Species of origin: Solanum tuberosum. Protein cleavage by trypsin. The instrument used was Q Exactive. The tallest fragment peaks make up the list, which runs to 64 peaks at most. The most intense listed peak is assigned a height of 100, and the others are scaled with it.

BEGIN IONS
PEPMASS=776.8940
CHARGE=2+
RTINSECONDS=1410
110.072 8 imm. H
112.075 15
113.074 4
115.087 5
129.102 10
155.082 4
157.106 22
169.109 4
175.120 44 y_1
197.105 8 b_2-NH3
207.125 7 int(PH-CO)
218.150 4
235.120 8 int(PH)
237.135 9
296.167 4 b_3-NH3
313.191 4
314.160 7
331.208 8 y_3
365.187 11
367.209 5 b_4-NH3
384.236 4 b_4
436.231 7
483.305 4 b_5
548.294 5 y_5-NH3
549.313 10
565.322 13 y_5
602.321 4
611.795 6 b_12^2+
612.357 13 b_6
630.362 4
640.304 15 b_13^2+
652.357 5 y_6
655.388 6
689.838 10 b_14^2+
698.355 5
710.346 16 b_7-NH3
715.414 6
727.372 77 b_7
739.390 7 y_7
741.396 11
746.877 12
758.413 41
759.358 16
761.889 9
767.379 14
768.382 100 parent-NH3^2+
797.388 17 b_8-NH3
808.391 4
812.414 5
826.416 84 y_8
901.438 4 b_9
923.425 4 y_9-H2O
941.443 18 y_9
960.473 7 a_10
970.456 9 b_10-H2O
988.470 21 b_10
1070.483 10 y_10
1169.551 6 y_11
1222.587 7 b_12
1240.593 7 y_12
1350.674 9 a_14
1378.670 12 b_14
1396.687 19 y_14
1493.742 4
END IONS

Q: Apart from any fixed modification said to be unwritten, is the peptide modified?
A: Negative.

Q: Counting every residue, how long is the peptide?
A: 15 residues.

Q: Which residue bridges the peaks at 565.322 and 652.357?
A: Measured gap 87.035 versus residue mass 87.032: a match to serine (S).

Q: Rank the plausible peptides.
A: RGVAVEDSSSPHGVR
Confidence: confident, 99%

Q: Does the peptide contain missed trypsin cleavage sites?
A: Cleavage was missed after R1, for a total of 1.